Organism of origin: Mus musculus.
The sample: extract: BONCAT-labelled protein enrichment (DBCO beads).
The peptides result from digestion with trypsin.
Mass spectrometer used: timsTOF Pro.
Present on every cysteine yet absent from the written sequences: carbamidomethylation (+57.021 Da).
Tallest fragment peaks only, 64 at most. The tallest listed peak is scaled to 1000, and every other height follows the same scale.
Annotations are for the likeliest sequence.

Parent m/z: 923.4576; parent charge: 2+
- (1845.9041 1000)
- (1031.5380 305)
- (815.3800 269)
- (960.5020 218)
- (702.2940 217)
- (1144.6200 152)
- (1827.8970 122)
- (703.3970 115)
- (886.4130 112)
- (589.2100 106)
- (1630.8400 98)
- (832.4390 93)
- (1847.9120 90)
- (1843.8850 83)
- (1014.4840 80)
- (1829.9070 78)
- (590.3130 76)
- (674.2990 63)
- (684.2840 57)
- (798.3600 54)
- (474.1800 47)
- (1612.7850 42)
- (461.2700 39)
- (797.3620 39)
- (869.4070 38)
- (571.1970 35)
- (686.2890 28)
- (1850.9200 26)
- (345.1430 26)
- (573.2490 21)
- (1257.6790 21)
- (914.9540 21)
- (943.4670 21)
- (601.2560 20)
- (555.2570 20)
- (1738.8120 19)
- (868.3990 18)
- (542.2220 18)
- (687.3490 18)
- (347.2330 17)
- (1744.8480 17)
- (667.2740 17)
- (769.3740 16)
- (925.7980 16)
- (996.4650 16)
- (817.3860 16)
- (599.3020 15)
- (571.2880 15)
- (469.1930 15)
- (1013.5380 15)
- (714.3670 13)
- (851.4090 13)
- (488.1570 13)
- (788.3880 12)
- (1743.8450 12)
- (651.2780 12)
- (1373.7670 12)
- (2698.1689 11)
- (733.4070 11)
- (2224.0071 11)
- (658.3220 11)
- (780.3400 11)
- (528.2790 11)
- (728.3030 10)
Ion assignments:
y3 +LSK 347.2330
y4 +N 461.2700
y5 +E 590.3130
y6 +L 703.3970
y7 +E 832.4390
y8 +Q 960.5020
y9 +A 1031.5380
y10 +L 1144.6200
y15 1744.8480
b3 +TDQ 345.1430
b4 +E 474.1800
b5 +D 589.2100
b6 +L 702.2940
b7 +L 815.3800
b8 +A 886.4130
b9 +Q 1014.4840
b14 1612.7850
y8-NH3 943.4670
y9-H2O 1013.5380
b5-H2O 571.1970
b6-H2O 684.2840
b7-H2O 797.3620
b7-NH3 798.3600
b8-H2O 868.3990
b9-H2O 996.4650
a6 674.2990
precursor-NH3++ 914.9540
precursor 1845.9041
First choice: TDQEDLLAQELENLSK, 99%
Modifications: none
Calculated monoisotopic mass: 1844.9004 Da
Precursor mass error: +0.2 ppm
Matched intensity: 77%
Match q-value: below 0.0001
Protein: 3',5'-cyclic-AMP phosphodiesterase 4A (Pde4a, O89084)
Organism: Mus musculus
Neutral mass: 1844.901 Da
Residues whose order the peaks leave open: D2-Q3, S15-K16